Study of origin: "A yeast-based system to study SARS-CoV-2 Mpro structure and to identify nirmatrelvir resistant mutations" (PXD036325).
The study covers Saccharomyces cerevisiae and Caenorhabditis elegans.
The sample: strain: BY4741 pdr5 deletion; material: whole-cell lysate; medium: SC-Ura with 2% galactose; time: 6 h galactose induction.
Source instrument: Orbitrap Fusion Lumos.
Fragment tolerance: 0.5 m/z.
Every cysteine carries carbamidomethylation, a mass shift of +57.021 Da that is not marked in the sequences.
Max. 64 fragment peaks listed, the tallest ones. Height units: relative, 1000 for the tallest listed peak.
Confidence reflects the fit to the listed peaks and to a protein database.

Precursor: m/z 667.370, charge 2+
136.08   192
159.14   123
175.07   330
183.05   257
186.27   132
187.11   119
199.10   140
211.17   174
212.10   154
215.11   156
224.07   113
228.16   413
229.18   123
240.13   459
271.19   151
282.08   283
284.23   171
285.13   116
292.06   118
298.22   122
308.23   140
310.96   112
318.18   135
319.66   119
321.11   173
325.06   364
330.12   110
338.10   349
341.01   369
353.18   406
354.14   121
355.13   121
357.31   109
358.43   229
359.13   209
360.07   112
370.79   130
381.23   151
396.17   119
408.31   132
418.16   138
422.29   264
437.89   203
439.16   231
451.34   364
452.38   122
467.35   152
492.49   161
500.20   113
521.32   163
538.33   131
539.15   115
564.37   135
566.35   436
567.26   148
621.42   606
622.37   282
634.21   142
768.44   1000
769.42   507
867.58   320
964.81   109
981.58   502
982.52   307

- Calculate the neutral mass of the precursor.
  From (m/z − 1.00728) × 2 we get 1332.725 Da.

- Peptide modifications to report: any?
  Yes. Modification list: ammonia loss on the N-terminus.

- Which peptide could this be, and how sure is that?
  [Ammonia-loss]-QQLNVFGIIYR - almost certain, 99%

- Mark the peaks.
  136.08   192 [imm Y]
159.14   123 [?]
175.07   330 [y1]
183.05   257 [?]
186.27   132 [?]
187.11   119 [?]
199.10   140 [?]
211.17   174 [?]
212.10   154 [?]
215.11   156 [?]
224.07   113 [?]
228.16   413 [?]
229.18   123 [?]
240.13   459 [b2]
271.19   151 [?]
282.08   283 [?]
284.23   171 [?]
285.13   116 [?]
292.06   118 [?]
298.22   122 [?]
308.23   140 [?]
310.96   112 [?]
318.18   135 [?]
319.66   119 [?]
321.11   173 [?]
325.06   364 [?]
330.12   110 [?]
338.10   349 [y2]
341.01   369 [?]
353.18   406 [b3]
354.14   121 [b3 isotope]
355.13   121 [?]
357.31   109 [?]
358.43   229 [?]
359.13   209 [?]
360.07   112 [?]
370.79   130 [?]
381.23   151 [?]
396.17   119 [?]
408.31   132 [?]
418.16   138 [?]
422.29   264 [?]
437.89   203 [?]
439.16   231 [?]
451.34   364 [y3]
452.38   122 [y3 isotope]
467.35   152 [b4]
492.49   161 [?]
500.20   113 [?]
521.32   163 [?]
538.33   131 [a5]
539.15   115 [?]
564.37   135 [y4]
566.35   436 [b5]
567.26   148 [b5 isotope]
621.42   606 [y5]
622.37   282 [y5 isotope]
634.21   142 [?]
768.44   1000 [y6]
769.42   507 [y6 isotope]
867.58   320 [y7]
964.81   109 [?]
981.58   502 [y8]
982.52   307 [y8 isotope]

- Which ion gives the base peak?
  m/z 768.44 is due to y6, that is, the last 6 residues (FGIIYR), charge 1+.

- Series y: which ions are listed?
  y1, y2, y3, y4, y5, y6, y7 and y8.

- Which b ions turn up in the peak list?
  b2, b3, b4 and b5.

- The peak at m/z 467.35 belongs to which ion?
  Assignment for m/z 467.35: b4, i.e. the first 4 residues (QQLN), charge 1+.